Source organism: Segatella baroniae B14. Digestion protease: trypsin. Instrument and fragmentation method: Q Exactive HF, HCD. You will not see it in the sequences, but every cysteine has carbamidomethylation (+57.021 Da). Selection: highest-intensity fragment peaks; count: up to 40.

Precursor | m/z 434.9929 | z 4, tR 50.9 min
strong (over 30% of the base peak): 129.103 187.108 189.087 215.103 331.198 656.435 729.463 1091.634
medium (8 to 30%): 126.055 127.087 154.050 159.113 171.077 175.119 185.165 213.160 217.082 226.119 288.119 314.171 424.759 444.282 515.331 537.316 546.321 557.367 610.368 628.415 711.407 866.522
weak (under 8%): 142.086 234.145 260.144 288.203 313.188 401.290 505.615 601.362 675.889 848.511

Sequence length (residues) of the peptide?
Number of residues: 15.

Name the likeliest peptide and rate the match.
* VSEAMKPQHTLNLLR | confident

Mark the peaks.
y1	175.119
y2	288.203
y3	401.290
y4	515.331
y5	628.415
y6	729.463
y7	866.522
y9	1091.634
y9++	546.321
y10++	610.368
y11++	675.889
y12++	711.407
b2	187.108
y7-H2O	848.511
y7-H2O++	424.759
y9-H2O++	537.316
y10-H2O++	601.362
a2	159.113
internal SE-CO	189.087
internal SE	217.082
internal PQ	226.119
internal MK	260.144
internal SEA	288.119

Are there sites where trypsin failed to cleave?
Count: 0.

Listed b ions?
b2.